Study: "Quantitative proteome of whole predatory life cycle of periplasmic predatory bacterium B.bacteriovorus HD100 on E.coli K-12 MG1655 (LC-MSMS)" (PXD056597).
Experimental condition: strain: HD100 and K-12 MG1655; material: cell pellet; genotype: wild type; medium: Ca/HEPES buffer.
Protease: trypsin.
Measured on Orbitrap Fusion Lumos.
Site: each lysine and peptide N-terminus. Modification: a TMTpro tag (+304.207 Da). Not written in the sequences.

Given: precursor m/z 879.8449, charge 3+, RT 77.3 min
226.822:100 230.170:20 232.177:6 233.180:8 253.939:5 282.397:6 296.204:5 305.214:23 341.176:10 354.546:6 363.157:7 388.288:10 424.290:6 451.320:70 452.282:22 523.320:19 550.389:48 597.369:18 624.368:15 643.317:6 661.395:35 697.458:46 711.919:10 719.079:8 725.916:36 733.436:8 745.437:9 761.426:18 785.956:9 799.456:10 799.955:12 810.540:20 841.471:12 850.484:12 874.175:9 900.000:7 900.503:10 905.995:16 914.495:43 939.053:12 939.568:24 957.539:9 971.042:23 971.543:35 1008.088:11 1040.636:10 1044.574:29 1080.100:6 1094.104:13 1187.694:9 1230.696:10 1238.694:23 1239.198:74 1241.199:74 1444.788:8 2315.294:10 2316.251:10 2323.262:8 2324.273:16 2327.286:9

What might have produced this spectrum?
1) FATHKQEFTELFVK	99%

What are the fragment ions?
cleaved tag (305.214), a1 (424.290), y1 (451.320), b1 (452.282), b2 (523.320), y2 (550.389), b5^2 (597.369), b3 (624.368), b6^2 (661.395), y3 (697.458), b7^2 (725.916), a4 (733.436), b4 (761.426), b8^2 (799.456), b8^2 13C (799.955), y4 (810.540), b9-NH3^2 (841.471), parent-NH3^3 (874.175), b10-NH3^2 (905.995), b10^2 (914.495), y10^2 (939.053), b11^2 (971.042), b11^2 13C (971.543), y6 (1040.636), b12^2 (1044.574), b13^2 (1094.104), y7 (1187.694), y9 (1444.788)

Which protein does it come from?
Large ribosomal subunit protein bL21 (rplU, Q6MGS3), residues 85 to 98.

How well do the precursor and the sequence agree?
We calculate m/z 879.8455, so the error is -0.7 ppm.